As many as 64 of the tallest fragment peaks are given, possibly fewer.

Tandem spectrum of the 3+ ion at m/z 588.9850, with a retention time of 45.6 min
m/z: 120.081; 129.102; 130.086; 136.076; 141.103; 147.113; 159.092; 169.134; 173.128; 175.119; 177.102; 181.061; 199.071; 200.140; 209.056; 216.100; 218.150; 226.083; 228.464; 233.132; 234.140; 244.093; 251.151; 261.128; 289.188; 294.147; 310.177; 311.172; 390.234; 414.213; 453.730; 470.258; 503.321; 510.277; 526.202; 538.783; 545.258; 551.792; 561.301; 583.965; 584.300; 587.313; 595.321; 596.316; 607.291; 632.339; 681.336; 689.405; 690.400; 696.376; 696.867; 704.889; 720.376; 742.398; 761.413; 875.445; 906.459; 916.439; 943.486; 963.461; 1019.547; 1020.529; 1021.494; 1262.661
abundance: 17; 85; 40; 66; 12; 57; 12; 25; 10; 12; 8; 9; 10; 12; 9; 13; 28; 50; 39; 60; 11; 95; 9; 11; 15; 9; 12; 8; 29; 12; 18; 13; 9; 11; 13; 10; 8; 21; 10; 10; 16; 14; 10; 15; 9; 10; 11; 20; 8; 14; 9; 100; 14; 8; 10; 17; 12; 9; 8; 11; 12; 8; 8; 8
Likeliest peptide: ENIPTDRHIWITAAK, confident
Modified residues: none | Calculated mass: 1763.9319 Da | Intensity explained: 48% | Species: Homo sapiens | Order not fixed by the main ion series: E1-N2, P4-H8
Peak assignments: 704.889 (y12^2), 244.093 (b2), 129.102 (y1-H2O), 147.113 (y1), 226.083 (b2-H2O), 130.086 (y1-NH3), 390.234 (y4), 218.150 (y2), 689.405 (y6), 289.188 (y3), 696.376 (y12-NH3^2), 720.376 (PTDRHI internal), 216.100 (a2), 200.140 (y2-H2O), 159.092 (imm W), 963.461 (b8), 538.783 (b9^2), 503.321 (y5)

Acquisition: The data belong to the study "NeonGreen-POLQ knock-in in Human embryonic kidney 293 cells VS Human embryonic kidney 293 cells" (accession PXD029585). Taxonomy: Homo sapiens. Conditions of this sample: strain: HEK-293T; material: nuclear extract; extract: mNeonGreen-Trap immunoprecipitation. The digesting enzyme was trypsin. The mass spectrometer used was Orbitrap Exploris 480, with HCD as the fragmentation method.